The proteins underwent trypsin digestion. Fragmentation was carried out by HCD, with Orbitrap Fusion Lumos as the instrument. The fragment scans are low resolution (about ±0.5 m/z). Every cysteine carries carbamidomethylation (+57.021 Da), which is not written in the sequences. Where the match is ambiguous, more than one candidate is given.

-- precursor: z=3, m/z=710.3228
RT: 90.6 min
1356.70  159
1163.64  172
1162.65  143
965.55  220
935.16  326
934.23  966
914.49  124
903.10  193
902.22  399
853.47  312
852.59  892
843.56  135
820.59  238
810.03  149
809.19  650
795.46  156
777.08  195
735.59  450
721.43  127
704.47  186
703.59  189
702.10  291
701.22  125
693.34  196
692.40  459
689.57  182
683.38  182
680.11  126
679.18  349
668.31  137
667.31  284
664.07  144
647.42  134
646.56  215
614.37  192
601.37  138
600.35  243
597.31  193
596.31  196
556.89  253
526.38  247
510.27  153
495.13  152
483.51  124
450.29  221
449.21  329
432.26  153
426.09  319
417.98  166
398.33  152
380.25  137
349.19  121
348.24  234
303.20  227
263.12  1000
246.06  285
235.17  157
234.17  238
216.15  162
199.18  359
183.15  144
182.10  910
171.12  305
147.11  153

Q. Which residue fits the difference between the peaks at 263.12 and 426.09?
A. Gap 162.97: tyrosine (Y), residue mass 163.06.

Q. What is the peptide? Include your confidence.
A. DM(ox)YSFLEDM(ox)GLKAFTNSK
Conf.: 99%

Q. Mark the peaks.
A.
ion	m/z
y1 +K	147.11
y2 +S	234.17
y3 +N	348.24
y4 +T	449.21
y5 +F	596.31
y6 +A	667.31
y7 +K	795.46
y7 2+	398.33
y9 +GL	965.55
y9 2+	483.51
y10 2+ +M(ox)	556.89
y11 2+ +D	614.37
y12 +E	1356.70
y12 2+	679.18
y13 2+ +L	735.59
y14 2+ +F	809.19
y15 2+ +S	852.59
y16 2+ +Y	934.23
b2 +DM(ox)	263.12
b3 +Y	426.09
b7	902.22
y2-H2O	216.15
y15-H2O 2+	843.56
b4-H2O	495.13
y6 isotope	668.31
b7 isotope	903.10

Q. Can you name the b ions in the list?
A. b2, b3 and b7.

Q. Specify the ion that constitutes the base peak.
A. You are looking at b2 at m/z 263.12, which corresponds to the first 2 residues (DM), charge 1+.

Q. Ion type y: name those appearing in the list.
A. y1, y2, y3, y4, y5, y6, y7, y9, y10, y11, y12, y13, y14, y15 and y16.